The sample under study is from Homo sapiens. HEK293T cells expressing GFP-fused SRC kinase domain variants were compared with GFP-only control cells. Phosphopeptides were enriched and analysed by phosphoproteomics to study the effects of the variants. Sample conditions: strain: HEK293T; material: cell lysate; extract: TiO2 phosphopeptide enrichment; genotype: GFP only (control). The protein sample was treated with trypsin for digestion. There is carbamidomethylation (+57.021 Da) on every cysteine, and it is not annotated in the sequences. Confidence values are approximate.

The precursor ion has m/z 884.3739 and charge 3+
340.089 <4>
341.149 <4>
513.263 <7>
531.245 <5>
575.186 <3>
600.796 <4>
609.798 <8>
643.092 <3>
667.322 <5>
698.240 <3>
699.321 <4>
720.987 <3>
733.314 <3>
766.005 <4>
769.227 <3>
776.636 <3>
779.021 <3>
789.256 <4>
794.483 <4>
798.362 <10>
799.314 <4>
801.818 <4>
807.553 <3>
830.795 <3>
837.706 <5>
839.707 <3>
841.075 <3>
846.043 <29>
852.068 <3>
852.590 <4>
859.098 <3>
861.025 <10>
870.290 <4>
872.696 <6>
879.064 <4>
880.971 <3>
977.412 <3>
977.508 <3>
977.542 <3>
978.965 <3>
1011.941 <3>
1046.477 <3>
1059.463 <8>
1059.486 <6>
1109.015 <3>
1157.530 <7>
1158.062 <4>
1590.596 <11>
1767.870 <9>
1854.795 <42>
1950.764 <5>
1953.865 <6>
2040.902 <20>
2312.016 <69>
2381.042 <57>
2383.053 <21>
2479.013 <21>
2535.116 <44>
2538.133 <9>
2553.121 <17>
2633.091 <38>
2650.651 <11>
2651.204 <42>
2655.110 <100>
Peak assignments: 2312.016 (y23), 2381.042 (y24-H3PO4), 1854.795 (y18), 2479.013 (y24), 2040.902 (y20), 798.362 (y15++), 609.798 (y12++), 1953.865 (y19), 667.322 (y13++), 1950.764 (b19), 600.796 (y12-H2O++), 340.089 (b3), 699.321 (b8-H3PO4), 698.240 (b7), 1011.941 (y20-H2O++)
First choice: ATS(+79.97)PSSSVSGDFDDGHHSVSTPGPSR (0.80); else AT(+79.97)SPSSSVSGDFDDGHHSVSTPGPSR (0.05); else anything else (0.15)
The fragments leave the site open.
Protein: Protein polybromo-1 (PBRM1, Q86U86)
Organism: Homo sapiens
Precursor neutral mass: 2650.100 Da